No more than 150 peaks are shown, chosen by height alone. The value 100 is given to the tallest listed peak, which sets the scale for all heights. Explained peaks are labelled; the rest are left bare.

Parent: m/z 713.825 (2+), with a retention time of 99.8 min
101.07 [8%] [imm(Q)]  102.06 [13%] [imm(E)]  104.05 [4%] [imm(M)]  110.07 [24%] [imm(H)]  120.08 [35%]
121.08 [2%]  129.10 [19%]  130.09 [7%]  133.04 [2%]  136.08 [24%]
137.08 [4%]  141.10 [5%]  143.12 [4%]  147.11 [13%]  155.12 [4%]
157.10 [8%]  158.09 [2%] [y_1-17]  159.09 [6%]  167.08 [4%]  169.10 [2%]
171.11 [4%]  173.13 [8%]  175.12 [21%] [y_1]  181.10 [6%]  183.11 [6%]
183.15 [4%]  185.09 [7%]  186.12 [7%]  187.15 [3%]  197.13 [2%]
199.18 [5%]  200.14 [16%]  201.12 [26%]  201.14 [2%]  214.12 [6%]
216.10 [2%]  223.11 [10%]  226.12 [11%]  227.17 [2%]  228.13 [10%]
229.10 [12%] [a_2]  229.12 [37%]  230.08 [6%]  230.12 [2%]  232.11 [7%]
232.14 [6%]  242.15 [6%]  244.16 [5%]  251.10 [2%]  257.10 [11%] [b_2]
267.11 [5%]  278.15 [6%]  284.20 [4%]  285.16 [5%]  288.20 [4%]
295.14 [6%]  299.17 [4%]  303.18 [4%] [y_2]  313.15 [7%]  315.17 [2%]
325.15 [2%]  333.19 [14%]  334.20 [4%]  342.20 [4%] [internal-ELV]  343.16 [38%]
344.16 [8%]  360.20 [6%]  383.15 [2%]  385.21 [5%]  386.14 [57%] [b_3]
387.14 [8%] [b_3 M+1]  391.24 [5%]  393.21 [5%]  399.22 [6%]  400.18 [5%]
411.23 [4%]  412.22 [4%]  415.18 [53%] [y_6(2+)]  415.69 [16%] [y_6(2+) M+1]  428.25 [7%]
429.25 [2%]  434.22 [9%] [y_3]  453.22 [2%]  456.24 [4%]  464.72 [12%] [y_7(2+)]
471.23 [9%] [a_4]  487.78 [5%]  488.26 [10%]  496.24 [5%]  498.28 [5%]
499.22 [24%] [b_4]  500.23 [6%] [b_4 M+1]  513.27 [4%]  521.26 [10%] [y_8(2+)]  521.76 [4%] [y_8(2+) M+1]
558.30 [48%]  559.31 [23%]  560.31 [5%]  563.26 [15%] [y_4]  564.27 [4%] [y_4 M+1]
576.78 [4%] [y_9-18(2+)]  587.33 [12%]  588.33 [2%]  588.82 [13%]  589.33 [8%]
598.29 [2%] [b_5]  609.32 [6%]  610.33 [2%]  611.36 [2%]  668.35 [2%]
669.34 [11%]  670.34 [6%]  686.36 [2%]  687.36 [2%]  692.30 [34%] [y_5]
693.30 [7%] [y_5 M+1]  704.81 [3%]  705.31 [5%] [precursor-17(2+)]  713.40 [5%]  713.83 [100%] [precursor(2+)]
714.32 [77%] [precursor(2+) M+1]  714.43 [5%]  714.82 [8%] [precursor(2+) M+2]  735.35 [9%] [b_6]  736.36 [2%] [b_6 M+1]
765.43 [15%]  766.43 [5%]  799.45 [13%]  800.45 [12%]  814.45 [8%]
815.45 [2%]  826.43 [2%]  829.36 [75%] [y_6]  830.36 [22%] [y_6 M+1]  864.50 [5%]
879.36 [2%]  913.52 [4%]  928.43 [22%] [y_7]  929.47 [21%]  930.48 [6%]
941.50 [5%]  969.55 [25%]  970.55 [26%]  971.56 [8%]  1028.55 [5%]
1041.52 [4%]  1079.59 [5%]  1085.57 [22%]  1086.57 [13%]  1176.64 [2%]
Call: C[+39.9949]IELVHEEMQR
Assignment confidence: 75%
Also possible: nothing close

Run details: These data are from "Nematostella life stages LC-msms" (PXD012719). The sample was sourced from Nematostella vectensis. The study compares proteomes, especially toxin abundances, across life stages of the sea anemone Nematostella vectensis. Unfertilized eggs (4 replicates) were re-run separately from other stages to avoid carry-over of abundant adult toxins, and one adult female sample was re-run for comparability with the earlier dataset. The protease used was trypsin. Instrument and fragmentation method: Q Exactive, HCD.